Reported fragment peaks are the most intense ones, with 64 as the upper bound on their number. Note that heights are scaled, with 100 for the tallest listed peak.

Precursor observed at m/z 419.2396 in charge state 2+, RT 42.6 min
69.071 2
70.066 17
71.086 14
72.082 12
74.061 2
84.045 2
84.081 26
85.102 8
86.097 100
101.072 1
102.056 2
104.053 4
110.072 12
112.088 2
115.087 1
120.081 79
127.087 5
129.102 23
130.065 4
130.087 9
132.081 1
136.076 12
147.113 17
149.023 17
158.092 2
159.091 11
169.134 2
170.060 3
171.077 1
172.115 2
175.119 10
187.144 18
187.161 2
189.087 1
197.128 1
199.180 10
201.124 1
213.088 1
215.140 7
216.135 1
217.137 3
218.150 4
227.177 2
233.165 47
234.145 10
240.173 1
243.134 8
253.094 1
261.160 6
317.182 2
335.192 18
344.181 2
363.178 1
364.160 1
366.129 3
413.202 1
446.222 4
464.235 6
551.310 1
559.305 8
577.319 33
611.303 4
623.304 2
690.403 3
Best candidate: FILETSK, very high, 99%
Modifications: none
Chemical formula: C39H64N8O12
Calculated mass: 836.4644 Da
Precursor error: +0.3 ppm
Explained intensity: 69%
Backbone bonds with an ion: 6 of 6
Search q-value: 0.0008
Protein's organism: Dreissena polymorpha
Fragment matches:
* 74.061 = immonium T
* 84.045 = immonium E-H2O
* 84.081 = immonium K-NH3
* 86.097 = immonium L/I
* 102.056 = immonium E
* 120.081 = immonium F
* 129.102 = y1-H2O
* 130.087 = y1-NH3
* 147.113 = y1
* 171.077 = internal-TS-H2O
* 189.087 = internal-TS
* 199.180 = internal-IL-CO
* 215.140 = internal-LE-CO
* 216.135 = y2-H2O
* 227.177 = internal-IL
* 233.165 = a2
* 234.145 = y2
* 243.134 = internal-LE
* 261.160 = b2
* 317.182 = y3-H2O
* 335.192 = y3
* 344.181 = internal-LET
* 446.222 = y4-H2O
* 464.235 = y4
* 559.305 = y5-H2O
* 577.319 = y5
* 690.403 = y6

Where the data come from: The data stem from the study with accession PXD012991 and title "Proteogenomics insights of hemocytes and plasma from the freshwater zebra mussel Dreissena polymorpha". Sample from Dreissena polymorpha. The peptides come from proteins digested with trypsin. Spectra from Q Exactive.